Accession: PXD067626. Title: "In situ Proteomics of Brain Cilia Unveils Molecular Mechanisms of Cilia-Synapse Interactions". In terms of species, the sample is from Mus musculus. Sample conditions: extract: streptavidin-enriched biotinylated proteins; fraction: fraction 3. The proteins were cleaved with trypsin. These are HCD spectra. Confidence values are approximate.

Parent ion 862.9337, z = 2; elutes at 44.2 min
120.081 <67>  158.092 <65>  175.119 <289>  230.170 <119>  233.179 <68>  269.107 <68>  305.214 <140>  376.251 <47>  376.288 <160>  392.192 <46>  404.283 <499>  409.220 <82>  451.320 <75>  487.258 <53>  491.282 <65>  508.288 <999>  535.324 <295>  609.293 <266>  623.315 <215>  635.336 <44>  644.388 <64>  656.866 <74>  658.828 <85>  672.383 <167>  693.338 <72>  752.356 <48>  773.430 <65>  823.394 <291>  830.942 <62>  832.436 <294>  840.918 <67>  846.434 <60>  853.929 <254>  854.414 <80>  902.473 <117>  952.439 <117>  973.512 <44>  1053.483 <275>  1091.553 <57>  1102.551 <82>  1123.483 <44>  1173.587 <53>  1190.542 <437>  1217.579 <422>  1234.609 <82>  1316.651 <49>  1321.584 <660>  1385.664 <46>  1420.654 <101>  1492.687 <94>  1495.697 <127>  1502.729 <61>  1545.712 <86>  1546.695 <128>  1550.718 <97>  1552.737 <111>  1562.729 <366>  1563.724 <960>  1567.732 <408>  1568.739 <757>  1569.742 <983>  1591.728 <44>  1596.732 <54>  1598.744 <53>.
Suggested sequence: [TMTpro]-VMHTEAEDVSFR, 99%
Modifications: a TMTpro tag on the N-terminus
Theoretical neutral mass: 1723.8524 Da
Precursor mass error: +0.3 ppm
Cleavages seen: 10 of 11
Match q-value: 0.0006
Measured neutral mass: 1723.853 Da
Stretches of unproven order: S10-F11
Assignments:
120.081,Imm-F
158.092,y1-NH3+
175.119,y1+
269.107,int MH
305.214,intact tag
376.288,a1+
392.192,y3-NH3+
404.283,b1+
409.220,y3+
487.258,b6++
508.288,y4+
535.324,b2+
609.293,b8++
623.315,y5+
644.388,a3+
658.828,b9++
672.383,b3+
693.338,b10-H2O++
752.356,y6+
773.430,b4+
823.394,y7+
853.929,parent-H2O++
854.414,parent-NH3++
902.473,b5+
952.439,y8+
973.512,b6+
1053.483,y9+
1102.551,b7+
1190.542,y10+
1217.579,b8+
1316.651,b9+
1321.584,y11+
1385.664,b10-H2O+